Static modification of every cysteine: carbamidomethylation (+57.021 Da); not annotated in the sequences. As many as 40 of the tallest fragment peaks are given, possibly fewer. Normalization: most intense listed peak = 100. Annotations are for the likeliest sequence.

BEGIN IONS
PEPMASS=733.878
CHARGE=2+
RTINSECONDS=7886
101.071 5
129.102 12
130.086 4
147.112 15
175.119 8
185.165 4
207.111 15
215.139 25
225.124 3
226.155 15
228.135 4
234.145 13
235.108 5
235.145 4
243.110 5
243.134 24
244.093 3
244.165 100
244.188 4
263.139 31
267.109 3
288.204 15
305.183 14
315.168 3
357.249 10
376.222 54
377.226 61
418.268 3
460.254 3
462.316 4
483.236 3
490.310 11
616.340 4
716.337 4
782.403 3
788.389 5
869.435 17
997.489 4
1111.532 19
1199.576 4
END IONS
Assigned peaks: 147.112 -> y1 +K; 234.145 -> y2 +S; 305.183 -> y3 +A; 418.268 -> y4 +I; 782.403 -> y7 +NSY; 869.435 -> y8 +S; 997.489 -> y9 +Q; 1111.532 -> y10 +N; 243.134 -> b2 +EL; 129.102 -> y1-H2O; 130.086 -> y1-NH3; 225.124 -> b2-H2O; 215.139 -> a2; 101.071 -> imm. Q
Top candidate: ELINQSNSYIASK
Est. probability: 99%
Modified residues: none; Theoretical neutral mass: 1465.7413 Da; Matched intensity: 30%; Bonds covered: 9 of 12; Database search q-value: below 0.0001; Protein match: Cysteine--tRNA ligase, cytoplasmic (TRIADDRAFT_51757, B3RKT4); Order taken from the database: E1-L2, N7-Y9

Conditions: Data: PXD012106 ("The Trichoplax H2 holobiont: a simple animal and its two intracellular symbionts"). Material from Trichoplax sp. H2 was analysed. Recorded for this sample: material: whole animals. Digestion protease: trypsin. Peptides were fragmented with HCD and the spectra were recorded on Q Exactive.